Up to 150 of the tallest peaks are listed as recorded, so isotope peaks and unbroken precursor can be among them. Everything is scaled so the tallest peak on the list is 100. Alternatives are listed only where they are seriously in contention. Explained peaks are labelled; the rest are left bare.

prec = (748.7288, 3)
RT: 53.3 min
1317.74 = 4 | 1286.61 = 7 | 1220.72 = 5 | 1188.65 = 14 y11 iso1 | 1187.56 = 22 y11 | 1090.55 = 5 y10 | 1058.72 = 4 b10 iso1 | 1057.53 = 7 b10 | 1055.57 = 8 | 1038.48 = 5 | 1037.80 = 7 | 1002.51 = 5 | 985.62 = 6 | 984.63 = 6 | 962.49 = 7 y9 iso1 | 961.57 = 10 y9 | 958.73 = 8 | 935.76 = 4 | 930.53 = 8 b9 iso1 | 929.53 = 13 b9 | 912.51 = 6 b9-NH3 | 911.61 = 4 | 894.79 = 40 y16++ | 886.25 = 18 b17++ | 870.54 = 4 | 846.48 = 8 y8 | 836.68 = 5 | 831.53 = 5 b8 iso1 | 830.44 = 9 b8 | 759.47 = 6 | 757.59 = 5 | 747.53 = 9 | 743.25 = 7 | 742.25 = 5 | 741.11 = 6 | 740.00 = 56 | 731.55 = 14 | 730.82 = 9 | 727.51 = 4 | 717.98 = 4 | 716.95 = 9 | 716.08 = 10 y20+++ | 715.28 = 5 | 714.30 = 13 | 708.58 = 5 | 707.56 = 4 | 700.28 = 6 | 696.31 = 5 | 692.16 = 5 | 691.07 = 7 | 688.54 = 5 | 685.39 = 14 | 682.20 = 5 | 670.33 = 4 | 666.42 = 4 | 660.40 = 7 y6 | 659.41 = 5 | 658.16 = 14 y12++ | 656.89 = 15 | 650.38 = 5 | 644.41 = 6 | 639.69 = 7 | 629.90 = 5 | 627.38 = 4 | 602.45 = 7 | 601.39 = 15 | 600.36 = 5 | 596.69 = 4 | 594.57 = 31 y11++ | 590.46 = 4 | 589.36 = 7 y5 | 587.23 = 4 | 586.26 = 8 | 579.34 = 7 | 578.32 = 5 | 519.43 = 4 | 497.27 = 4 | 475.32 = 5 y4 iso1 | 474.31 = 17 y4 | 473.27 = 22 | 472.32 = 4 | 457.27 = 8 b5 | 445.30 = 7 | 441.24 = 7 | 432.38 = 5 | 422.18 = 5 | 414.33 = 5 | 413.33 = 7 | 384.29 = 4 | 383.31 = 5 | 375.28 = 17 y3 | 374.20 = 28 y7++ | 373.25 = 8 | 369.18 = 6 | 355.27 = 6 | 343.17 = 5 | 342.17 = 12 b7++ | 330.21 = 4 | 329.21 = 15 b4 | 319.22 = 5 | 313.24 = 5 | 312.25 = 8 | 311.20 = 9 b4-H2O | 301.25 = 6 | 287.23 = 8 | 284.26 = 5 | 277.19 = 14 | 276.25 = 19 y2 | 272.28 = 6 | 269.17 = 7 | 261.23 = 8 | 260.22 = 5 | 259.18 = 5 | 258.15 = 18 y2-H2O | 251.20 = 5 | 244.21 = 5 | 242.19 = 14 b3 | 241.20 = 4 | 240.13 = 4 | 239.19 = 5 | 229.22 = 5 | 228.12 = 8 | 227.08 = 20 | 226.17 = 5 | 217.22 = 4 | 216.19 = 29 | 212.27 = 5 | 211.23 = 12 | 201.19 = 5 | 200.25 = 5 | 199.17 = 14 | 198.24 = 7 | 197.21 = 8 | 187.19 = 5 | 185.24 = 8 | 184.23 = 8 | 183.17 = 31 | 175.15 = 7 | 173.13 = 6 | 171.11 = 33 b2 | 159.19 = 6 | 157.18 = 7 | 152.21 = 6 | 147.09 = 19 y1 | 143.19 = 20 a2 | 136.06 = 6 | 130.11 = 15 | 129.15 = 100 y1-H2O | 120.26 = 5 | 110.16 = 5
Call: VAASKPEFVKPEDVSADVVEK
Estimated confidence: 0.99
Calculated monoisotopic mass: 2243.1685 Da; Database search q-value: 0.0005; Precursor neutral mass: 2243.165 Da

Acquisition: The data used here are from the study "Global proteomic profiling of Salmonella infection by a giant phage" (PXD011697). Recorded for this sample: organism: Salmonella enterica serovar Typhimurium; material: cells; medium: M9CA medium with glucose. Cleavage enzyme: trypsin. Run on Orbitrap Fusion Lumos. Fragment masses are of low resolution, good to about 0.5 m/z.